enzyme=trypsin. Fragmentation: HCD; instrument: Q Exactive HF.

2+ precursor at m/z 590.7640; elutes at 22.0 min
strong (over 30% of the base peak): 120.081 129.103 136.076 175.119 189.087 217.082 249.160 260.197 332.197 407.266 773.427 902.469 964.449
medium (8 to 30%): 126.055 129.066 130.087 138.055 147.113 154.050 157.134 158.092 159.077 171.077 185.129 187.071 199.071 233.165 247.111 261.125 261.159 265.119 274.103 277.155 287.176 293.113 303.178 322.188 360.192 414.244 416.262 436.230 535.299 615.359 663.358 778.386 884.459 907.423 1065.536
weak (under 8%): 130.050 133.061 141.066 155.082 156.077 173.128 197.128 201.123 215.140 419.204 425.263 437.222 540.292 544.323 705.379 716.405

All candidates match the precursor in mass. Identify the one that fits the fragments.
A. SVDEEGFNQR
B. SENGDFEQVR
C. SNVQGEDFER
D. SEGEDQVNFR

Chosen: D (SEGEDQVNFR). Number of matched b and y ions: 2 for A, 3 for B, 1 for C and 10 for D.

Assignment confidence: 99%
Marked peaks:
120.081 immonium F
158.092 y1-NH3
175.119 y1
189.087 a2
199.071 b2-H2O
217.082 b2
274.103 b3
322.188 y2
419.204 y3-NH3
436.230 y3
535.299 y4
663.358 y5
778.386 y6
907.423 y7
964.449 y8